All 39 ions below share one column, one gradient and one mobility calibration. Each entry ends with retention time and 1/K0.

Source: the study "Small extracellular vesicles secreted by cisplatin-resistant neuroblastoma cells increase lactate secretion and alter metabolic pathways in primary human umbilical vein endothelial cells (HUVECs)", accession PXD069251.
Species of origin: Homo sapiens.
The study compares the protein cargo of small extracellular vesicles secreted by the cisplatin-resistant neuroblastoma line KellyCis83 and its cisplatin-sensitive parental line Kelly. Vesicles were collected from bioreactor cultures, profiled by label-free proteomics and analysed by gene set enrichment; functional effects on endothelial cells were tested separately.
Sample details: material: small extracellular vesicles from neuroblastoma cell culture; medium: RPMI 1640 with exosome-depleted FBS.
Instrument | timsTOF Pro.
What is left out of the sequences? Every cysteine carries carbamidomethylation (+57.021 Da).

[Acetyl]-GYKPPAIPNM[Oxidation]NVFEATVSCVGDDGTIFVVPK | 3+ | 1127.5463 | 49.7 min | 1.076
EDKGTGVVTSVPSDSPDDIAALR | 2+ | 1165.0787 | 32.2 min | 1.239
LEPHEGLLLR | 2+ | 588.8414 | 26.3 min | 0.919
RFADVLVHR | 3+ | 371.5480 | 17.1 min | 0.719
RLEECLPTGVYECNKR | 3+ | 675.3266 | 20.9 min | 0.944
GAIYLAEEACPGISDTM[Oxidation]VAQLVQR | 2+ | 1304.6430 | 44.3 min | 1.335
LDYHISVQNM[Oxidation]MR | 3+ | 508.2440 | 25.9 min | 0.775
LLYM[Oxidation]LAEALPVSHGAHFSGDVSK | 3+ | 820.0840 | 38.0 min | 0.999
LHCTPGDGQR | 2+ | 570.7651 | 8.7 min | 0.870
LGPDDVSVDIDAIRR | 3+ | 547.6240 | 34.4 min | 0.829
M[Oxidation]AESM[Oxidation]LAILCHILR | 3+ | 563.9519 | 42.8 min | 0.847
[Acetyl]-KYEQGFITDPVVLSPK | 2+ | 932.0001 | 39.4 min | 1.185
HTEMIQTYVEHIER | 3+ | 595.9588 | 26.5 min | 0.887
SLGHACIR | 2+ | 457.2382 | 9.6 min | 0.825
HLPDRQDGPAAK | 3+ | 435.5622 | 8.9 min | 0.761
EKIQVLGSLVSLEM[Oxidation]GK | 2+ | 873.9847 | 39.6 min | 1.104
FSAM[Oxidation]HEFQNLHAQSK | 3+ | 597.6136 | 16.8 min | 0.855
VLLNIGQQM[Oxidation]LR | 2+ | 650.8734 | 32.0 min | 0.968
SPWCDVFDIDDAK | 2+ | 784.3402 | 43.9 min | 1.046
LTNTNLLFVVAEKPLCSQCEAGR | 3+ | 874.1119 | 42.8 min | 0.973
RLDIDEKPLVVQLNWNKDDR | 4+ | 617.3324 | 34.1 min | 0.919
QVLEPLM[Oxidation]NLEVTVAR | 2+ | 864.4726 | 44.3 min | 1.099
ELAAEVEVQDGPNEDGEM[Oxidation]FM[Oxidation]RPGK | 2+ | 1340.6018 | 27.4 min | 1.319
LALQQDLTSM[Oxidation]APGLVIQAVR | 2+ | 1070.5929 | 46.4 min | 1.254
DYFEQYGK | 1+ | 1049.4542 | 22.9 min | 1.354
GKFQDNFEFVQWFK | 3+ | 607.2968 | 47.1 min | 0.828
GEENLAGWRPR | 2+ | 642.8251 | 19.8 min | 0.951
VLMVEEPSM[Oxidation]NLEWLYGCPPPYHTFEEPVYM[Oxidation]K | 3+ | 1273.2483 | 49.9 min | 1.132
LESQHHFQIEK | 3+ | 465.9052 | 11.2 min | 0.775
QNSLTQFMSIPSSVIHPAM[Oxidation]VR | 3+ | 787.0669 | 46.4 min | 1.045
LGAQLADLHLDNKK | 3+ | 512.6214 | 23.4 min | 0.798
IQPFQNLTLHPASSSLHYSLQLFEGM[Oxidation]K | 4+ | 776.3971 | 45.9 min | 0.961
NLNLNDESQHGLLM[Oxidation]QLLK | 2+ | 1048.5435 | 41.6 min | 1.214
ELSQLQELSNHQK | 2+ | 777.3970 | 20.2 min | 1.059
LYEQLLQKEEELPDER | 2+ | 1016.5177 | 33.4 min | 1.184
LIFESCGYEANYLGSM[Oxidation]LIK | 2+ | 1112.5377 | 47.1 min | 1.226
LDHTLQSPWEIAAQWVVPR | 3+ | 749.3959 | 54.1 min | 0.926
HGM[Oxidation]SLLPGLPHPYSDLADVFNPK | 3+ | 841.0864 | 47.6 min | 0.992
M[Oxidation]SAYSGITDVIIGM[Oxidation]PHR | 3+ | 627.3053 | 34.1 min | 0.899